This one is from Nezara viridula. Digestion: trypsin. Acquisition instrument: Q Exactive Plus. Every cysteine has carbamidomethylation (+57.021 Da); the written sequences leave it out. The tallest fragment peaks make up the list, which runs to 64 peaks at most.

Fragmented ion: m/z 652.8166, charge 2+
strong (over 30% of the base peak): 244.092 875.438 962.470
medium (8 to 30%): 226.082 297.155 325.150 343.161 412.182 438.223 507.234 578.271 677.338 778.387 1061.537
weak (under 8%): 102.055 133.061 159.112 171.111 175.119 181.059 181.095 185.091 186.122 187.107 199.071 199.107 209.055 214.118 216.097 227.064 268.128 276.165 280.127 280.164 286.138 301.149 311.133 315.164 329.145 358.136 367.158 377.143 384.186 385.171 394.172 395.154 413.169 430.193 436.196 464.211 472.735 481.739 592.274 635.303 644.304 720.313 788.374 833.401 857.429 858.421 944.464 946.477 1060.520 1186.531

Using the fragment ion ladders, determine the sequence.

With a charge of 2+, the precursor at m/z 652.8166 amounts to 1303.619 Da as a neutral molecule.

Series: y; read from: C-terminus; start: water plus a proton (19.018):
y1 175.119: +156.101 = R
y2 276.165: +101.046 = T
y3 436.196: +160.031 = C(+57.02)
y4 507.234: +71.038 = A
y5 578.271: +71.037 = A
y6 677.338: +99.067 = V
y7 778.387: +101.049 = T
y8 875.438: +97.051 = P
y9 962.470: +87.032 = S
y10 1061.537: +99.067 = V
Last y -> MH+ (whole peptide): 243.09 = possibly D + Q, or E + N, or G + W

b series | from N-terminus | start H+ (1.007):
b2 244.092: +243.085 = possibly D + Q, or E + N, or G + W
b3 343.161: +99.069 = V
b4 430.193: +87.032 = S

Reading, N- to C-terminus: (243.085 Da)VSPTVAACTR (unresolved stretches are given as masses).

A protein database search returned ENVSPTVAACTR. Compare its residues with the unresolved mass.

The gap of 243.085 is EN, calculated 243.086.
The peptide's calculated mass is 1303.619 Da.

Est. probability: 99%
Explained peaks:
102.055 a(1)
159.112 int VS-CO
171.111 int VA
175.119 y(1)
181.095 int PT-H2O
185.091 int SP
186.122 int NV-CO
187.107 int VS
199.107 int PT
214.118 int NV
216.097 a(2)
226.082 b(2)-H2O
227.064 b(2)-NH3
244.092 b(2)
268.128 int SPT-H2O
276.165 y(2)
286.138 int SPT
301.149 int NVS
315.164 a(3)
325.150 b(3)-H2O
343.161 b(3)
412.182 b(4)-H2O
413.169 b(4)-NH3
430.193 b(4)
436.196 y(3)
438.223 y(8) 2+
472.735 y(9)-H2O 2+
481.739 y(9) 2+
507.234 y(4)
578.271 y(5)
644.304 precursor-NH3 2+
677.338 y(6)
778.387 y(7)
857.429 y(8)-H2O
875.438 y(8)
944.464 y(9)-H2O
962.470 y(9)
1061.537 y(10)